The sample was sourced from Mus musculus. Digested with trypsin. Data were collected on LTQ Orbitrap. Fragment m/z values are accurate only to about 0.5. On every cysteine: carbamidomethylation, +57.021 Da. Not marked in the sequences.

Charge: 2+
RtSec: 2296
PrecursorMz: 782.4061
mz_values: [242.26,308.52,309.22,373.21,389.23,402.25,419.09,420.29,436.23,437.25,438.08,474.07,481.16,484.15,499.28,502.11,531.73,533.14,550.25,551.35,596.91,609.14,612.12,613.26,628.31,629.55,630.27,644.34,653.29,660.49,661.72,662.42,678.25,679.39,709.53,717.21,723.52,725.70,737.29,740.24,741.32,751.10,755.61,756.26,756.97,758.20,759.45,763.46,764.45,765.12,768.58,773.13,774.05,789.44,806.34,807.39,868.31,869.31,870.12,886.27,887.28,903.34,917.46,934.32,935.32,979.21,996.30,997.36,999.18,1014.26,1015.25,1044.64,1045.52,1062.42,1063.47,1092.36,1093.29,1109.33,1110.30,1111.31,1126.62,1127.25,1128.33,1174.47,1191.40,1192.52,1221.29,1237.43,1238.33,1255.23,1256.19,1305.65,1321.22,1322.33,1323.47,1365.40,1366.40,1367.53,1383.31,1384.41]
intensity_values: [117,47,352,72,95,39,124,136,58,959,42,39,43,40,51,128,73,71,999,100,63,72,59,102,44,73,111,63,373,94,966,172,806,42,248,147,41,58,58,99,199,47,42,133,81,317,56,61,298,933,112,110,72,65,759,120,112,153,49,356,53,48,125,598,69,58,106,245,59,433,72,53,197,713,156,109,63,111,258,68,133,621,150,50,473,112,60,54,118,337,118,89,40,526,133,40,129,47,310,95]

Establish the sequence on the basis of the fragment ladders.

The precursor is at m/z 782.4061, its charge is 2+, and its neutral mass is 1562.798 Da.

y ladder, read from the C-terminal end, beginning with water plus a proton (19.018):
y? 309.22: +290.20 = a gap of unknown composition
y? 437.25: +128.03 = K/Q
y? 550.25: +113.00 = L/I
y? 678.25: +128.00 = K/Q
y? 806.34: +128.09 = K/Q
y? 934.32: +127.98 = K/Q
y? 1062.42: +128.10 = K/Q
y? 1191.40: +128.98 = E
y? 1322.33: +130.93 = M
Subtracting the last y ion from MH+: 241.47 = a gap that could be K/Q + L/I

Beginning at a proton (1.007), read the b ions from the N-terminus:
b2 242.26: +241.25 = a gap that could be K/Q + L/I
b3 373.21: +130.95 = M
b4 502.11: +128.90 = E
b5 630.27: +128.16 = K/Q
b6 758.20: +127.93 = K/Q
b7 886.27: +128.07 = K/Q
b8 1014.26: +127.99 = K/Q
b9 1127.25: +112.99 = L/I
b10 1255.23: +127.98 = K/Q
b11 1383.31: +128.08 = K/Q
Remainder from the last b ion to MH+ minus water: 162.48 = a gap of unknown composition

Partial sequence: <241.25>ME(K/Q)(K/Q)(K/Q)(K/Q)L(K/Q)(K/Q)<162.48>. L is written for L/I.

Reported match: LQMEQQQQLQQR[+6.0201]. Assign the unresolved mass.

LQ accounts for the 241.25 gap (calc. 241.143).
R[+6.0201] accounts for the 162.48 gap (calc. 162.121).
The whole peptide comes to 1562.793 Da, against 1562.798 measured.

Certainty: firm
Peaks accounted for:
b2: 242.26
y2: 309.22
b3: 373.21
y3-H2O: 419.09
y3: 437.25
y3 iso1: 438.08
a4: 474.07
b4-H2O: 484.15
b4: 502.11
y8++: 531.73
y4-NH3: 533.14
y4: 550.25
y4 iso1: 551.35
b5-H2O: 612.12
b5-NH3: 613.26
b5: 630.27
y10++: 661.72
y5: 678.25
y5 iso1: 679.39
y11++: 725.70
b6-H2O: 740.24
b6-NH3: 741.32
b6: 758.20
precursor-H2O++: 773.13
y6: 806.34
y6 iso1: 807.39
b7-H2O: 868.31
b7-NH3: 869.31
b7-NH3 iso1: 870.12
b7: 886.27
b7 iso1: 887.28
y7: 934.32
y7 iso1: 935.32
b8-H2O: 996.30
b8-NH3: 997.36
b8: 1014.26
b8 iso1: 1015.25
y8: 1062.42
y8 iso1: 1063.47
b9-H2O: 1109.33
b9-NH3: 1110.30
b9-NH3 iso1: 1111.31
b9: 1127.25
b9 iso1: 1128.33
y9-NH3: 1174.47
y9: 1191.40
y9 iso1: 1192.52
b10-H2O: 1237.43
b10-NH3: 1238.33
b10: 1255.23
b10 iso1: 1256.19
y10: 1322.33
y10 iso1: 1323.47
b11-H2O: 1365.40
b11-NH3: 1366.40
b11-NH3 iso1: 1367.53
b11: 1383.31
b11 iso1: 1384.41